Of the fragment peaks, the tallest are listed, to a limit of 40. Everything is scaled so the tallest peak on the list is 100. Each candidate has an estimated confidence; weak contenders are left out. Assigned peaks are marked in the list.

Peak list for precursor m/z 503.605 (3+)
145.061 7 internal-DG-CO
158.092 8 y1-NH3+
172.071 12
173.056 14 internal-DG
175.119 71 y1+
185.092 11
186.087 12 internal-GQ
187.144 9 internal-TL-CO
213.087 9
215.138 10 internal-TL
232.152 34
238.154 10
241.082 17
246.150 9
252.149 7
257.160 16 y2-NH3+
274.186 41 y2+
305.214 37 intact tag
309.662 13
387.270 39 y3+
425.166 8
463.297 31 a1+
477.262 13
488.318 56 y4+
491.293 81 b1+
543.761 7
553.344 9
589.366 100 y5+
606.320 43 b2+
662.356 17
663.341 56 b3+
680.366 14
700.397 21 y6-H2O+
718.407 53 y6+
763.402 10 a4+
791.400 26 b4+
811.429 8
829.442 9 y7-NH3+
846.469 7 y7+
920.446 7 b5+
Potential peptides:
1) (tmtpro)-WDGQETTLVR, confident
PTMs: a TMTpro tag on the N-terminus | Formula: C60[13C]7H106N16[15N]2O21 | Share of listed intensity explained: 79% | Backbone bonds with an ion: 9 of 9 | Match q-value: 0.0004 | Protein: Fatty acid-binding protein, heart (FABP3, P05413) | Measured neutral mass: 1507.793 Da | Order taken from the database: none

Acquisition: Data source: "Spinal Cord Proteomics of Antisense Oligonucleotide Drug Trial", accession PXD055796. Species sampled: Homo sapiens. Sample conditions: run type: fraction series; material: spinal cord tissue; extract: high-pH reversed-phase peptide fraction; fraction: 62. Proteolytic enzyme: trypsin. Instrument used: Orbitrap Astral. Fragmentation used: HCD.